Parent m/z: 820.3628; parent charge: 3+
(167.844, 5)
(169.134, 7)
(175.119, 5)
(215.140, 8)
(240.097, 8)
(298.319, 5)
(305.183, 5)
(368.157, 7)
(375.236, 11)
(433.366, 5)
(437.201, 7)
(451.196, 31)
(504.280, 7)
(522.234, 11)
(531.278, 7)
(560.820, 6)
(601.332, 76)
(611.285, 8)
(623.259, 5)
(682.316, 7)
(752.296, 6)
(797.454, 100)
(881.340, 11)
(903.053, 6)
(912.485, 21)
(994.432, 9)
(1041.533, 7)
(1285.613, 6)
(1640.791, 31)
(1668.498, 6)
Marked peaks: y1 175.119, y3 375.236, y4 504.280, y5 601.332, y7 797.454, y8 912.485, y9 1041.533, b2 240.097, b3 368.157, b6 611.285, b7 682.316, b4-H2O 451.196, b5-H2O 522.234
Top hit: (-17.03)-QQQTAAAVMDM(+15.99)DEEDPVPEISR, probability 80%; alternatively (-17.03)-QQQTAAAVM(+15.99)DMDEEDPVPEISR, probability 15%
Too few site-determining ions to place the modification firmly.
Precursor neutral mass: 2458.067 Da

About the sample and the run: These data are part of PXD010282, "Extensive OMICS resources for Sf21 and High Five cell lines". Species listed for the study: Spodoptera frugiperda and Trichoplusia ni. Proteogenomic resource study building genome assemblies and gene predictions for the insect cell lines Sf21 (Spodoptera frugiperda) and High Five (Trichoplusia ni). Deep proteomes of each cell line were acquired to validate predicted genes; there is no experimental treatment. Conditions of this sample: strain: High Five; material: cells; extract: tryptic peptides, high pH reversed-phase prefractionated; method: MaxQuant Andromeda peak list, HCD FTMS. The digesting enzyme was trypsin. Fragment m/z values are singly charged equivalents where a charge could be assigned, and as recorded otherwise.